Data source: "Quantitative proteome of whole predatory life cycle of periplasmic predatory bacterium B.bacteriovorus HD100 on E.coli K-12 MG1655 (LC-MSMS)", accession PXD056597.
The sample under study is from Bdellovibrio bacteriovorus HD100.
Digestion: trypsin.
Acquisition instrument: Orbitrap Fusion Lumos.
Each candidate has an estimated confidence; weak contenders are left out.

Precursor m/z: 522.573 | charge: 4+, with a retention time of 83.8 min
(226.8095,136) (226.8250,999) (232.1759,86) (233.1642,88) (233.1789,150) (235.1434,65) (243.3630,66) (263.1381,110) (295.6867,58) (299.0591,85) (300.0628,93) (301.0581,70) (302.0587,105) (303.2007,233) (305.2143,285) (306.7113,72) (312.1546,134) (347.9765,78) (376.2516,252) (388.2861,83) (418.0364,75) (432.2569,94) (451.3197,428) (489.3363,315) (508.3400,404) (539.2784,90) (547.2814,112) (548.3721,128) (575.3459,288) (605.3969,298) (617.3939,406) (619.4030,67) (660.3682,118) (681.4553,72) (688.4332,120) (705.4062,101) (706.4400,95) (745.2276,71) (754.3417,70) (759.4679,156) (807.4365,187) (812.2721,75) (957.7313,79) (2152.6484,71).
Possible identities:
1. (tmtpro)-AIQPVDVGAILTPGK(tmtpro) (prob. 99%)
Modified residues: a TMTpro tag on the N-terminus and a TMTpro tag on K15 | Calculated mass: 2086.2647 Da | Bond coverage: 7 of 14 | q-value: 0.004 | Protein's organism: Bdellovibrio bacteriovorus | Order not shown by the fragments: P4-L11
Marked peaks: 303.20 y3 2+, 305.21 cleaved tag, 312.15 int. PVD, 376.25 b1, 451.32 y1, 489.34 b2, 508.34 y2, 539.28 int. PVDVGA, 605.40 y3, 617.39 b3, 688.43 y4-H2O, 706.44 y4
Probably mixed in: (tmtpro)-VGNLAFLDVTGR, charge 3, m/z 522.64; its peaks: 432.26 y4, 547.28 y5, 575.35 b3, 660.37 y6, 759.47 b5, 807.44 y7